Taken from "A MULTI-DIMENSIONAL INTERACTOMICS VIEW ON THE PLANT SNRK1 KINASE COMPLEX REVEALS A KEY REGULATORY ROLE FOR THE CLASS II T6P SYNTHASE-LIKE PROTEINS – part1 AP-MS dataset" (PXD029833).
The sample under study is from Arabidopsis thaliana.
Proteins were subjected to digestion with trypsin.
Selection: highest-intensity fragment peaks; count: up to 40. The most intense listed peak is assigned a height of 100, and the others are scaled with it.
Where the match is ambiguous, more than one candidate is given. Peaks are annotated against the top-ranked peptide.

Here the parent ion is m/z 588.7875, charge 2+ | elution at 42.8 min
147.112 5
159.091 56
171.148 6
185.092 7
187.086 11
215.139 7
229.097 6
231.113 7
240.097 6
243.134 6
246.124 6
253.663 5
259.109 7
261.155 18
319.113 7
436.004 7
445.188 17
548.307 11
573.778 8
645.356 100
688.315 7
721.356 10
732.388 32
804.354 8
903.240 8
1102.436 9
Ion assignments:
mz,ion
147.112,y1 +K
261.155,y2 +N
548.307,y5 +SSI
645.356,y6 +P
732.388,y7 +S
259.109,b2 +[-17.0265]-QF
445.188,b3 +W
231.113,a2
185.092,int. SP
159.091,imm. W
Candidates, best first:
1. [-17.0265]-QFWSPSSINK	99%
Modifications: cyclisation to pyroglutamate on the N-terminus
Precursor error: -0.6 ppm
Share of listed intensity explained: 69%
Residues whose order the peaks leave open: Q1-F2, S6-I8